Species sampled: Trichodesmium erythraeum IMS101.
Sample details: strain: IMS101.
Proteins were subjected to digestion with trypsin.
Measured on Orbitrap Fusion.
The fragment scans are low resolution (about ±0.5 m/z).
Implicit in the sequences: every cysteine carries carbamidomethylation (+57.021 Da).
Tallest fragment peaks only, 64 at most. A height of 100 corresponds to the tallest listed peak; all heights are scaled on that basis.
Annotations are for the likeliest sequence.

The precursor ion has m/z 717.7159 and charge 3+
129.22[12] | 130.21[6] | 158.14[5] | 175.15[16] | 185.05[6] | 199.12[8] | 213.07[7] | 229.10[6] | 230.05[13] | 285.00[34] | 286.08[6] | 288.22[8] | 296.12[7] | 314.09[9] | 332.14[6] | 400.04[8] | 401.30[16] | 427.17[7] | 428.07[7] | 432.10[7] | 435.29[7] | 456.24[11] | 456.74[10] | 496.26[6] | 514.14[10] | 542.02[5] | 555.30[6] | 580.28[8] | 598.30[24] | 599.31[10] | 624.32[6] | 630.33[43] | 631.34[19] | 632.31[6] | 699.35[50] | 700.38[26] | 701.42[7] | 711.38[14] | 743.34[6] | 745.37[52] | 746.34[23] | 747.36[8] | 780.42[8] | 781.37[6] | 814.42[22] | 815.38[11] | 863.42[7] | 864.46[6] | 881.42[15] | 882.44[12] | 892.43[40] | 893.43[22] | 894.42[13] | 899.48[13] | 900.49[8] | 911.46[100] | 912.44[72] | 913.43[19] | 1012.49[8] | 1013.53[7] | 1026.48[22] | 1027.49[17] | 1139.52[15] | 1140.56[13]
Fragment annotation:
ion	m/z
y1-NH3	158.14
y1	175.15
b3	285.00
y2	288.22
y3	435.29
y7(2+)	456.24
b6-H2O or y4-H2O	580.28
y4 or b6	598.30
y5	699.35
y5 isotope	700.38
b7	711.38
b8-H2O	780.42
y6	814.42
y6 isotope	815.38
b9-H2O	881.42
b9	899.48
b9 isotope	900.49
y7	911.46
y7 isotope	912.44
b10	1012.49
b10 isotope	1013.53
y8	1026.48
y8 isotope	1027.49
y9	1139.52
y9 isotope	1140.56
Possible sequences:
  GVKPESISTILDPDTYFLR (prob. 99%)
Modified residues: none
Molecular formula: C98H155N23O31
Theoretical neutral mass: 2150.1259 Da
Bond coverage: 11 of 18
From protein: Na-Ca exchanger/integrin-beta4 (Tery_0666, Q118G9)
Location: 855-873
Protein's organism: Trichodesmium erythraeum
Neutral mass: 2150.126 Da